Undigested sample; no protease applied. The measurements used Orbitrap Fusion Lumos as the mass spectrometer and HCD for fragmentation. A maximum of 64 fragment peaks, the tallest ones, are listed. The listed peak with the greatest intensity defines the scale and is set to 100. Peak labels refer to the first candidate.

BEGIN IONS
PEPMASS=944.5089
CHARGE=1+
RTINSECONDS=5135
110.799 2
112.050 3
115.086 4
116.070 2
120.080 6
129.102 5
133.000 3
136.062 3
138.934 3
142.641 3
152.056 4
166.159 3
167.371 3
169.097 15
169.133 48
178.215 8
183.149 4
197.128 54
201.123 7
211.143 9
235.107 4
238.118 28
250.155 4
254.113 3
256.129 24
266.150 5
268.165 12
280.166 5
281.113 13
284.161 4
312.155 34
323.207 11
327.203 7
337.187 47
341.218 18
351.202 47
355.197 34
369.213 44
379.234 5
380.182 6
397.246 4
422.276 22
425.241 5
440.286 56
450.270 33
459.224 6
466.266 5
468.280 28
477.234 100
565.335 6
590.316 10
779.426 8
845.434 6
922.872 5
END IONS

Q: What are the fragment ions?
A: 281.11 [y2 +DF]; 380.18 [y3 +V]; 477.23 [y4 +P]; 590.32 [y5 +L]; 845.43 [y8 +PAS]; 197.13 [b2 +VP]; 268.17 [b3 +A]; 355.20 [b4 +S]; 468.28 [b5 +L]; 565.34 [b6 +P]; 779.43 [b8 +VD]; 459.22 [y4-H2O]; 337.19 [b4-H2O]; 450.27 [b5-H2O]; 169.13 [a2]; 327.20 [a4]; 440.29 [a5]; 169.10 [internal-PA]; 183.15 [internal-LP-CO]; 201.12 [internal-SL]; 211.14 [internal-LP]; 238.12 [internal-PAS-H2O]; 256.13 [internal-PAS]; 312.16 [internal-PVD]; 369.21 [internal-PASL]; 397.25 [internal-SLPV]; 425.24 [internal-LPVD]; 466.27 [internal-PASLP]; 120.08 [immonium F]

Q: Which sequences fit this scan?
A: VPASLPVDF (0.99)

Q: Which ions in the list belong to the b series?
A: b2, b3, b4, b5, b6 and b8.